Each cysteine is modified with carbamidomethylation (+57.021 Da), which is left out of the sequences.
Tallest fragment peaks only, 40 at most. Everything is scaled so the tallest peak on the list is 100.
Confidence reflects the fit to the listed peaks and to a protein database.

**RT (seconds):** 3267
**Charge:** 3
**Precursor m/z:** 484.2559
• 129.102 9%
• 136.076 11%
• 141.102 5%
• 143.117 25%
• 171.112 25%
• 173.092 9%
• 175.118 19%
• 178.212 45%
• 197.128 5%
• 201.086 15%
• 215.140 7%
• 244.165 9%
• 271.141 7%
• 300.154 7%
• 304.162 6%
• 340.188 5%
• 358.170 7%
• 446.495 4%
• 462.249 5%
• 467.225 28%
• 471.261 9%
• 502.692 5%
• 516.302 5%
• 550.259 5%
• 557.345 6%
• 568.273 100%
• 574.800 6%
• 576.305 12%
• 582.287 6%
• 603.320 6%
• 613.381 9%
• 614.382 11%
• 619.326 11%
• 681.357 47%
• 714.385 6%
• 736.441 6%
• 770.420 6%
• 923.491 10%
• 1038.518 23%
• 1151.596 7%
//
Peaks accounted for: 175.118 = y1 +R, 304.162 = y2 +E, 467.225 = y3 +Y, 568.273 = y4 +T, 681.357 = y5 +I, 923.491 = y6 +K[GG], 462.249 = y6++, 1038.518 = y7 +D, 1151.596 = y8 +L, 576.305 = y8++, 171.112 = b2 +VA, 300.154 = b3 +E, 550.259 = y4-H2O, 143.117 = a2, 173.092 = int. AE-CO, 197.128 = int. IT-H2O, 201.086 = int. AE, 215.140 = int. IT, 358.170 = int. DK[GG], 136.076 = Imm-Y
Candidate: VAELDK[GG]ITYER [near certain]
Mods: a diglycine remnant of ubiquitin on K6 | Monoisotopic mass: 1449.7464 Da | Precursor mass error: -0.3 ppm | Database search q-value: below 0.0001 | Source protein: Structural maintenance of chromosomes protein 4 (SMC4, Q9NTJ3) | Measured neutral mass: 1449.746 Da

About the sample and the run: The sample comes from Homo sapiens. Sample conditions: strain: HEK293T; material: cells; genotype: mysterin RING finger mutant (H4014N) overexpression; extract: K-ε-GG ubiquitin remnant peptide enrichment. The protease here was trypsin. Note that the data were acquired on Orbitrap Fusion Lumos with HCD fragmentation.